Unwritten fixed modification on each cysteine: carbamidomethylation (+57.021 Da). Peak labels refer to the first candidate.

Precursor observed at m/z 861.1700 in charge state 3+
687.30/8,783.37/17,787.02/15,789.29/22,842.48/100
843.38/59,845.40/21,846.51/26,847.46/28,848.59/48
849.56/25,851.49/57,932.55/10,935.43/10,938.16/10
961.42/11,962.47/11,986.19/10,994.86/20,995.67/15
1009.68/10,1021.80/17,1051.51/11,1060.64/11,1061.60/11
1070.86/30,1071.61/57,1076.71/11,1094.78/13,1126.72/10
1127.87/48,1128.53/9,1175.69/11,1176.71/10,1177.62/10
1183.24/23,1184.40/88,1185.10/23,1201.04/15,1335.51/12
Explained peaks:
y8: 935.43
y14^2+: 787.02
y19^2+: 1071.61
y20^2+: 1127.87
y21^2+: 1184.40
b7: 783.37
b9: 1009.68
b19^2+: 1051.51
b22^2+: 1201.04
b18-H2O^2+: 986.19
Proposed peptide: NVLIVEDIIDTGK(+4)TMQTLLSLVR(+6), 99%
Mods: a SILAC label on K13 and a heavy SILAC label on R23
Matched intensity: 29%
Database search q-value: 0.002
From protein: Hypoxanthine-guanine phosphoribosyltransferase (HPRT1, P00492)
Position in protein: 129-151
Measured neutral mass: 2580.488 Da

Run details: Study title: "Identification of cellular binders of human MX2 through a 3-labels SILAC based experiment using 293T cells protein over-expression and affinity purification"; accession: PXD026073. The sample is from Homo sapiens. Enzyme: trypsin. Instrument used: LTQ Orbitrap Velos. Low-resolution MS/MS; allow 0.5 m/z on fragment masses.